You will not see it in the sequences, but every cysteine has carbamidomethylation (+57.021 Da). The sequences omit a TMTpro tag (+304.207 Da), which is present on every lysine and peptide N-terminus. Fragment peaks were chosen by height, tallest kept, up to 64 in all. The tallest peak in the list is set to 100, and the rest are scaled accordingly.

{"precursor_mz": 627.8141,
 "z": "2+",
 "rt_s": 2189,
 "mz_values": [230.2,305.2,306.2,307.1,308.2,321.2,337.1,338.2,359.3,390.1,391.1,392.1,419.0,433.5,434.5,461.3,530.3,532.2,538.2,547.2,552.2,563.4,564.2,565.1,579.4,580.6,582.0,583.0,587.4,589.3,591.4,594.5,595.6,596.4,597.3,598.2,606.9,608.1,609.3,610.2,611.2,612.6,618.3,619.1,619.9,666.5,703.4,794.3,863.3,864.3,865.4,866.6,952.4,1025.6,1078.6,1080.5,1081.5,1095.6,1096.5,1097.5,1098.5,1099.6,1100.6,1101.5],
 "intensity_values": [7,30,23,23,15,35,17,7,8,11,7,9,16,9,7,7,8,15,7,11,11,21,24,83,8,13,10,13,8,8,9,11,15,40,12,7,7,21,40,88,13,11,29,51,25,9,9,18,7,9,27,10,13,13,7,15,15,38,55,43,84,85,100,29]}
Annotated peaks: 390.1 y3, 461.3 y4, 589.3 y5, 703.4 y6, 863.3 y7, 392.1 b1, 552.2 b2, 666.5 b3, 794.3 b4, 865.4 b5, 952.4 b6, 1080.5 b7, 619.1 prec-H2O 2+, 866.6 b5 isotope
Suggested sequence: SCNQASQR
Posterior probability: 90%
Modified residues: only the fixed ones
Chemical formula: C42[13C]7H84N16[15N]2O18S
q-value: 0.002
Protein match: Transmembrane protein 131 (TMEM131, Q92545)
Position in protein: 1746-1753
Species: Homo sapiens
Neutral mass: 1253.614 Da
Order taken from the database: none

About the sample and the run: The sample was taken from Homo sapiens. Experimental condition: strain: HEK293A; material: cells; extract: streptavidin pulldown of biotinylated proteins; multiplexed conditions: Galphaq(Q209L)-TurboID, Galphaq(wild type)-TurboID, TurboID-CaaX control. The proteins had been digested by trypsin. MS instrument: Orbitrap Fusion | fragmentation: CID. Expect fragment mass errors of up to 0.5 m/z.